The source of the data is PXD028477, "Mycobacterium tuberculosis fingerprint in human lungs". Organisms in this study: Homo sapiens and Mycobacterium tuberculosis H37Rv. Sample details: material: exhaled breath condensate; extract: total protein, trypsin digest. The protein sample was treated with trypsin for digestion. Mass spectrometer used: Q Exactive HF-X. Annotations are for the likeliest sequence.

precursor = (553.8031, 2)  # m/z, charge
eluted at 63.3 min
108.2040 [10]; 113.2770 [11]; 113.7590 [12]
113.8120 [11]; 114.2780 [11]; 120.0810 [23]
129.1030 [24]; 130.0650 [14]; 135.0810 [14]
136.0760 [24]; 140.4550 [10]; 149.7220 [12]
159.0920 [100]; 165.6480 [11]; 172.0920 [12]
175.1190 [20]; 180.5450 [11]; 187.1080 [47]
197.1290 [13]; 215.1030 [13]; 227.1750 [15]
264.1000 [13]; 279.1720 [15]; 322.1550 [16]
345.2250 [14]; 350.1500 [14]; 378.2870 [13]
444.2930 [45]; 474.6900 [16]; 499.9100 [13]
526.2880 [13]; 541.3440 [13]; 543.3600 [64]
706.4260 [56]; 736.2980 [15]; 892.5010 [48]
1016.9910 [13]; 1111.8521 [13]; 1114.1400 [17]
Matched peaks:
ion	m/z
y1	175.12
y3	345.23
y4	444.29
y5	543.36
y6	706.43
y7	892.50
b2	215.10
a2	187.11
WY-CO internal	322.16
WY internal	350.15
imm Y	136.08
imm W	159.09
Assignment: DVWYVVGLR
Certainty: confident
Molecular formula: C53H79N13O13; Monoisotopic mass: 1105.5920 Da; Mass error: -0.3 ppm; Share of listed intensity explained: 56%; Bond coverage: 6 of 8; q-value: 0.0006; Species: Mycobacterium tuberculosis; Measured neutral mass: 1105.592 Da; Order not fixed by the main ion series: D1-V2, G7-L8